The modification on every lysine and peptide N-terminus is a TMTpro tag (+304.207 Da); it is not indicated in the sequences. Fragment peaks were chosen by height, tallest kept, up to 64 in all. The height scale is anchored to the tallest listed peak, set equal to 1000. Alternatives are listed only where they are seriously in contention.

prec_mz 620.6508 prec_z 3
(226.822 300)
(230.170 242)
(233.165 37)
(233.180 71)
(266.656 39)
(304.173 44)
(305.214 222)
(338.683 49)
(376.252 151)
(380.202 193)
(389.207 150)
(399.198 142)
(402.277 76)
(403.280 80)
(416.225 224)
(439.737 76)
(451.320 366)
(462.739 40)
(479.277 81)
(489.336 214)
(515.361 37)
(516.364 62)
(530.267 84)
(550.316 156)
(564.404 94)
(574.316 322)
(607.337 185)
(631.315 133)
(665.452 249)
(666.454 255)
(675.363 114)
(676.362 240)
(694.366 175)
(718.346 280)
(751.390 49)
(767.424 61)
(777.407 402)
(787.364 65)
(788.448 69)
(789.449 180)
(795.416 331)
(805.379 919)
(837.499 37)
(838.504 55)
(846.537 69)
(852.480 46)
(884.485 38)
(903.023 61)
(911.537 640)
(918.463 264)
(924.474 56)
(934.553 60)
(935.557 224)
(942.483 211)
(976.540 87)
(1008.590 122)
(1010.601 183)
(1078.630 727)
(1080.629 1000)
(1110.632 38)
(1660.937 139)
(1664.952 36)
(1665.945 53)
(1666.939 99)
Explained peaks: 416.225 [y(4)] | 530.267 [y(5) +N] | 631.315 [y(6) +T] | 718.346 [y(7) +S] | 805.379 [y(8) +S] | 918.463 [y(9) +I] | 479.277 [b(2) +SS] | 550.316 [b(3) +A] | 607.337 [b(4) +G] | 694.366 [b(5) +S] | 795.416 [b(6) +T] | 942.483 [b(7) +F] | 399.198 [y(4)-NH3] | 787.364 [y(8)-H2O] | 676.362 [b(5)-H2O] | 777.407 [b(6)-H2O] | 924.474 [b(7)-H2O] | 767.424 [a(6)] | 305.214 [cleaved tag]
ID: SSAGSTFISSTNPGSR
ID confidence: very strong
Mods: only the fixed ones | Molecular formula: C71[13C]7H127N21[15N]2O29 | Calculated mass: 1858.9346 Da | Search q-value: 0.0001 | Protein: Uncharacterized protein (Bd0524, Q6MQE6) | Precursor neutral mass: 1858.931 Da | Order taken from the database: S1-S2, P13-R16

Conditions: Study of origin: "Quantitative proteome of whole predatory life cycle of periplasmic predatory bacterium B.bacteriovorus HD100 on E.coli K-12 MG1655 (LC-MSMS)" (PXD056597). Material from Bdellovibrio bacteriovorus HD100 was analysed. Sample details: strain: HD100 and K-12 MG1655; material: cell pellet; genotype: wild type; medium: Ca/HEPES buffer. The protease here was trypsin. Instrument: Orbitrap Fusion Lumos.